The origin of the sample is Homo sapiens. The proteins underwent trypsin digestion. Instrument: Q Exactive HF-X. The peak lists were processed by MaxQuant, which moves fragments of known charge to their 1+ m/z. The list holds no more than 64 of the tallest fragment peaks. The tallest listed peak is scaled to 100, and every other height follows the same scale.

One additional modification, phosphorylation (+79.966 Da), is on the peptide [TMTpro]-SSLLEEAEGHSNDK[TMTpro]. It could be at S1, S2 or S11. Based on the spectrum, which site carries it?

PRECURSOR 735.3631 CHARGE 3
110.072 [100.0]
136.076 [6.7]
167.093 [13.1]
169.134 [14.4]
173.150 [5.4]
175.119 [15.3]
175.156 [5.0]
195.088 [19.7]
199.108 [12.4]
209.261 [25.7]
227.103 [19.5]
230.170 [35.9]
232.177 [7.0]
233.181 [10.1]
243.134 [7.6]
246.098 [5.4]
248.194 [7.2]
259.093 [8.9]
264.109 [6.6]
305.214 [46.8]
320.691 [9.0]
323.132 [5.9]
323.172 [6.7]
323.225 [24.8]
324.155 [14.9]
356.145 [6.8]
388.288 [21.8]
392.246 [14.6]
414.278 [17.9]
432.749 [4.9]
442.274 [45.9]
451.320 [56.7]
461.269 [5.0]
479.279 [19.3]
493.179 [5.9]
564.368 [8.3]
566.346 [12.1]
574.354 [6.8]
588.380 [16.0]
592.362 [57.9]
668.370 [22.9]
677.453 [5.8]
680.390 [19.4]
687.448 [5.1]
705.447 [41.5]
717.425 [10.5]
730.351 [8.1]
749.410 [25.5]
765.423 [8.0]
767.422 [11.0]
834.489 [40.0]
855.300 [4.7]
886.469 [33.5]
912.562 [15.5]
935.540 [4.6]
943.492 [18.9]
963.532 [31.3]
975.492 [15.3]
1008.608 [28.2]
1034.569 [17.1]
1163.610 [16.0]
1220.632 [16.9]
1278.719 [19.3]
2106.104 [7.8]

S11 fits b3 at 592.362, b4 at 705.447 and b5 at 834.489; the alternative, S2, fails to. Checked against b3 at 592.362, b4 at 705.447 and b5 at 834.489: S11 fits, no fit for S1. S11 is the site: [TMTpro]-SSLLEEAEGHS[Phospho]NDK[TMTpro].

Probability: 99%
Labelled peaks: 110.072 = imm(H) | 167.093 = internal-GH-CO | 195.088 = internal-GH | 243.134 = internal-LE | 259.093 = internal-EE | 305.214 = tag ion | 392.246 = b1 | 451.320 = y1 | 461.269 = b2-H2O | 479.279 = b2 | 564.368 = a3 | 566.346 = y2 | 574.354 = b3-H2O | 592.362 = b3 | 677.453 = a4 | 680.390 = y3 | 705.447 = b4 | 749.410 = y4-H3PO4 | 834.489 = b5 | 886.469 = y5-H3PO4 | 935.540 = a6 | 943.492 = y6-H3PO4 | 963.532 = b6 | 1034.569 = b7 | 1163.610 = b8 | 1220.632 = b9